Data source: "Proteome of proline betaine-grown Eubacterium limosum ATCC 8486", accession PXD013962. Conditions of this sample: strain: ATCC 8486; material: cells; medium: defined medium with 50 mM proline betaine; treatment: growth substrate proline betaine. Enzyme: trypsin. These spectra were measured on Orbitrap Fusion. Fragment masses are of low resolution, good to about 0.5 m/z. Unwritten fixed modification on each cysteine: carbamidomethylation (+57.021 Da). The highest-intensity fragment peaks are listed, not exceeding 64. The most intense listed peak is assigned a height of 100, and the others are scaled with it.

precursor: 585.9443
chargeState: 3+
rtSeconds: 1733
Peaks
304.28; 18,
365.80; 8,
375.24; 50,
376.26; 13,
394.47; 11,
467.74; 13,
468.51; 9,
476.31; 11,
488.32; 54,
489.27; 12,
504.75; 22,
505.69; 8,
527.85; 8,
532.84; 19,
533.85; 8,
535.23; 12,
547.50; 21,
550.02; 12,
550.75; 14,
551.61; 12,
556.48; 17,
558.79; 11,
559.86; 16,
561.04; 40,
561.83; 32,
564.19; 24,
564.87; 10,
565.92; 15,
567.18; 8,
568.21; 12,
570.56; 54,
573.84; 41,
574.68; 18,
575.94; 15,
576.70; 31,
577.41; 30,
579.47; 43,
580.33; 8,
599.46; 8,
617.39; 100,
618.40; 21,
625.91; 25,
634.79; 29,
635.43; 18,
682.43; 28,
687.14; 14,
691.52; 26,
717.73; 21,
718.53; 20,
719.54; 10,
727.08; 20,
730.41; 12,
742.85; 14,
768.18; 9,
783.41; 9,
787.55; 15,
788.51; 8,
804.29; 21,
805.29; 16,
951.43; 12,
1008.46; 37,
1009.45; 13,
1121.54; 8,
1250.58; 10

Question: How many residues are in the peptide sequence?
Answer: Peptide length = 14 residues.

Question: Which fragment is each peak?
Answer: y2 304.28, y6++ 365.80, y3 375.24, y3 13C 376.26, y7++ 394.47, y8++ 467.74, b7-H2O++ 476.31, y4 488.32, y4 13C 489.27, b8-H2O++ 504.75, b9++ 570.56, y5-H2O 599.46, y5 617.39, y5 13C 618.40, b10-H2O++ 625.91, b10++ 634.79, b11-H2O++ 682.43, b11++ 691.52, b12++ 727.08, y6 730.41, y7 787.55, y7 13C 788.51, b6-H2O 804.29, b7-H2O 951.43, b8-H2O 1008.46, b8-H2O 13C 1009.45, b9-H2O 1121.54, b10-H2O 1250.58

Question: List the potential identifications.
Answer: {"EEYRDEFGIELAER": "99%"}

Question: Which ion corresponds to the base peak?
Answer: m/z 617.39: y5, the last 5 residues (ELAER), charge 1+.

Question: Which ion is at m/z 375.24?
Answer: The signal at m/z 375.24 is annotated y3: the last 3 residues (AER), charge 1+.

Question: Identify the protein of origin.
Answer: Pyruvate carboxylase (PTZ04_14255, A0ABT5UR63), residues 954 to 967 (not unique: other genes encoding it, 1).

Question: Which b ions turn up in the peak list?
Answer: b9, b10, b11 and b12.